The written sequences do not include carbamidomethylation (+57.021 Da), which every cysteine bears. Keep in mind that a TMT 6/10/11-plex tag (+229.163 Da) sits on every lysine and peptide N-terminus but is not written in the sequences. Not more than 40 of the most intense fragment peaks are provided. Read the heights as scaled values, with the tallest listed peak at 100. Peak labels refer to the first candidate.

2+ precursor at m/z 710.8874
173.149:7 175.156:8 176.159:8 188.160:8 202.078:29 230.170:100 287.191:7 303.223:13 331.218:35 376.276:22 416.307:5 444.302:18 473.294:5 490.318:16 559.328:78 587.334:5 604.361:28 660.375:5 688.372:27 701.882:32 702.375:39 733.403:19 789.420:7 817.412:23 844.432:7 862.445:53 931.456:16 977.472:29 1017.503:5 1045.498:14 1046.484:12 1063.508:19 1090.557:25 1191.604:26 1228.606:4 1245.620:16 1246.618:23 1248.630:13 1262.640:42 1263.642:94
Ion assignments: [(230.170, "cleaved tag"), (559.328, "b3"), (862.445, "y5"), (702.375, "prec-NH3²⁺"), (331.218, "b1"), (701.882, "prec-H2O²⁺"), (977.472, "y6"), (604.361, "y3"), (688.372, "b4"), (1090.557, "y7"), (817.412, "b5"), (376.276, "y1"), (733.403, "y4"), (444.302, "b2"), (490.318, "y2"), (931.456, "b6"), (1045.498, "b7"), (303.223, "a1"), (844.432, "y5-H2O"), (789.420, "a5"), (660.375, "a4"), (1017.503, "a7"), (416.307, "a2"), (473.294, "y2-NH3"), (587.334, "y3-NH3")]
Possible sequences:
1) TLDEENNK (prob. 99%)
Modifications: only the fixed ones; Explained intensity: 66%; Cleavages seen: 7 of 7; Precursor neutral mass: 1419.760 Da

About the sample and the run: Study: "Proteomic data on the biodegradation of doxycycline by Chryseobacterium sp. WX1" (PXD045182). Source organism: Chryseobacterium sp. P567. Sample conditions: strain: WX1; material: cells; time: 24 h; medium: doxycycline degradation medium. The peptides result from digestion with trypsin. Instrument: Orbitrap Exploris 480; fragmentation: HCD.